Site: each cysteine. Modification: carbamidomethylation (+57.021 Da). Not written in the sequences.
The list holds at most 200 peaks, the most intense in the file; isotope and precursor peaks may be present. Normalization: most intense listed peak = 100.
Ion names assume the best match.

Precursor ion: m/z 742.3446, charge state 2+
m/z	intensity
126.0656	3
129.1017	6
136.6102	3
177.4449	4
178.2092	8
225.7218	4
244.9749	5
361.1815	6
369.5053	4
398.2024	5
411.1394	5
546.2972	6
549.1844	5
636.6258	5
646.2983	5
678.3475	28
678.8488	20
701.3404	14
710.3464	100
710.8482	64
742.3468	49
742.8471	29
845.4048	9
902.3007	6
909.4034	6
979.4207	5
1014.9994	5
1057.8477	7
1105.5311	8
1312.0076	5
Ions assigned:
ion	m/z
y_3	361.18
y_5	546.30
y_8	909.40
y_10-CH4SO	1105.53
b_4-CH4SO	398.20
b_12-H2O++	646.30
parent-CH4SO++	710.35
parent++	742.35
parent-CH4SO++ isotope	710.85
parent++ isotope	742.85
Proposed peptide: KGEM[+15.9949]LSM[+15.9949]EGKGER 90%
Modifications: oxidation on M4 and oxidation on M7
Formula: C58H102N18O23S2
Error: -4.1 ppm
From protein: Large ribosomal subunit assembly factor BipA (bipA, A5FA32)
Stretches of unproven order: K1-L5, S6-E8, G9-K10, G11-R13

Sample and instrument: This one is from Flavobacterium johnsoniae UW101. Conditions of this sample: strain: UW101; extract: SDS-PAGE gel bands, trypsin digest. Proteins were digested with trypsin. Which instrument? Orbitrap Fusion Lumos.